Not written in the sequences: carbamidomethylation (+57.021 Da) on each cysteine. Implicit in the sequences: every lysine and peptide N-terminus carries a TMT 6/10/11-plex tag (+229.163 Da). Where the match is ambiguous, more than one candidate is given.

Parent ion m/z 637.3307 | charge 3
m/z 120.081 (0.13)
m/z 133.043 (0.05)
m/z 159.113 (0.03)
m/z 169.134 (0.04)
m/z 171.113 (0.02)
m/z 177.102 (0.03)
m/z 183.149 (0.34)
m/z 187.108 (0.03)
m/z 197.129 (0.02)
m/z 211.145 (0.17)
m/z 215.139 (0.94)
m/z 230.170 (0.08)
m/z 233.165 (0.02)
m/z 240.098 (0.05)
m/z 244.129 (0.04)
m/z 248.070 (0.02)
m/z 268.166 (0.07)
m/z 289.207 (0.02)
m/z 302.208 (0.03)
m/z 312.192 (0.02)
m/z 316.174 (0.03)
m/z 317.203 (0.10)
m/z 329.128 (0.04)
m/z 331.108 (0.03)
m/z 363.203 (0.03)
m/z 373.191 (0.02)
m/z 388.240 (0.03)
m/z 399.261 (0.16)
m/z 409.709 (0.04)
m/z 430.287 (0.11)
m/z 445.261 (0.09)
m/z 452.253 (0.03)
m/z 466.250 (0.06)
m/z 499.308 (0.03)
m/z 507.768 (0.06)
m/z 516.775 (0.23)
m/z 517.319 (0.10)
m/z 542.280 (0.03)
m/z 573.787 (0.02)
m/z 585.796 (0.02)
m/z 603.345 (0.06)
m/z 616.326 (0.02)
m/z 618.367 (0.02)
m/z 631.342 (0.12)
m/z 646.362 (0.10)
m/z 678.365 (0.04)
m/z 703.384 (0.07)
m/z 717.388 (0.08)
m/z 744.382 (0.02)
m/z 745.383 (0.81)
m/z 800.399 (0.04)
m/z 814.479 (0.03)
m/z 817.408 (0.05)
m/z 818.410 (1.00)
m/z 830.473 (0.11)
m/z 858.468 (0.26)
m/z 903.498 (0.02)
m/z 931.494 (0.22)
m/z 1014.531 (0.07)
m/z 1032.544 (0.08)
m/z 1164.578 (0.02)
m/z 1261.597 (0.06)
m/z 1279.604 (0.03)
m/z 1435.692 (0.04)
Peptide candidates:
1. SLSEGDITCSVGFIPV [0.99]
Elemental formula: C81[13C]4H137N18[15N]O28S
Calculated monoisotopic mass: 1908.9706 Da
Mass error: -0.2 ppm
Share of listed intensity explained: 59%
Protein: Mucin-5AC (MUC5AC, P98088)
Precursor neutral mass: 1908.970 Da
Cleavage: one end was not made by the enzyme
Residues whose order the peaks leave open: C9-S10, V11-G12, F13-I14, P15-V16
Fragment annotation: 120.081: immonium F; 133.043: immonium C(cam); 159.113: int(SV-CO); 183.149: int(IP-CO); 187.108: int(SV); 197.129: y2-H2O; 211.145: int(IP); 215.139: y2; 230.170: tag ion; 244.129: int(SVG); 248.070: int(CS); 289.207: a1; 317.203: b1; 430.287: b2; 499.308: b3-H2O; 517.319: b3; 618.367: a4; 646.362: b4; 703.384: b5; 800.399: b6-H2O; 818.410: b6; 903.498: a7; 931.494: b7; 1014.531: b8-H2O; 1032.544: b8; 1261.597: b10-H2O; 1279.604: b10; 1435.692: b12

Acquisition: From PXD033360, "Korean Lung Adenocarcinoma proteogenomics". The analysed material came from Homo sapiens. Conditions of this sample: material: lung tissue; clinical group: never-smoker lung adenocarcinoma without EGFR or ALK alteration; extract: tryptic peptides, high-pH reversed-phase fraction, global proteome; fraction: 14. The proteins were cleaved with trypsin. Which instrument and fragmentation? Q Exactive and HCD.